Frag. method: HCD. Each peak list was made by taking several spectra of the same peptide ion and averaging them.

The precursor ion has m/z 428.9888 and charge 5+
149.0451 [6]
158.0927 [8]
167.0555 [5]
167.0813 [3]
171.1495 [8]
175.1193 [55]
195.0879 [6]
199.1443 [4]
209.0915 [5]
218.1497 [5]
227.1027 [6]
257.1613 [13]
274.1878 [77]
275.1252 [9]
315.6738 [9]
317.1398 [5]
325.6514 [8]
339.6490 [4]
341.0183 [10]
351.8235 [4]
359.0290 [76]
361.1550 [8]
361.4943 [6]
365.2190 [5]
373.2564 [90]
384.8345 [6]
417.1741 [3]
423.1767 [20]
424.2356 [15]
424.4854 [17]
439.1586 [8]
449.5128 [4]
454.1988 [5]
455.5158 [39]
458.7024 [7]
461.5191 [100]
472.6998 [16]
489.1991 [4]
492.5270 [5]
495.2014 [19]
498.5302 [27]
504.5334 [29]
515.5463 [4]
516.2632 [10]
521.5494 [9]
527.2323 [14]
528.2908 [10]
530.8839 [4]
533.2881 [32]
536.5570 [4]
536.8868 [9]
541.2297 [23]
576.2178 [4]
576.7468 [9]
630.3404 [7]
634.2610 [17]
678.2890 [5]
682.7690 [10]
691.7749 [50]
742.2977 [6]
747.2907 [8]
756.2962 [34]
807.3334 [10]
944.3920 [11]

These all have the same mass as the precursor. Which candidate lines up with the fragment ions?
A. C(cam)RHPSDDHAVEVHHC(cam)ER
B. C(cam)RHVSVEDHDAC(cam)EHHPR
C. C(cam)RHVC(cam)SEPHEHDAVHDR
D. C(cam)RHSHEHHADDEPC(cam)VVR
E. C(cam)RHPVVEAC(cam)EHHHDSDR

Candidate D.

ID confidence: high, 99%
Fragment ions: y1-17 at 158.0927, VV-28 internal at 171.1495, y1 at 175.1193, VV internal at 199.1443, EP-18 internal at 209.0915, EP internal at 227.1027, y2-17 at 257.1613, y2 at 274.1878, HH internal at 275.1252, y5(2+) at 315.6738, b2 at 317.1398, b5(2+) at 339.6490, b8(3+) at 361.1550, b8(3+) iso1 at 361.4943, y3 at 373.2564, b9(3+) at 384.8345, b10(3+) at 423.1767, HADD internal at 439.1586, b3 at 454.1988, b11(3+) at 461.5191, b7(2+) at 472.6998, b12(3+) at 504.5334, y4-17 at 516.2632, y4 at 533.2881, b13(3+) at 536.8868, b4 at 541.2297, b9(2+) at 576.7468, y5 at 630.3404, b10(2+) at 634.2610, b5 at 678.2890, b11-18(2+) at 682.7690, b11(2+) at 691.7749, b12-18(2+) at 747.2907, b12(2+) at 756.2962, b6 at 807.3334, b7 at 944.3920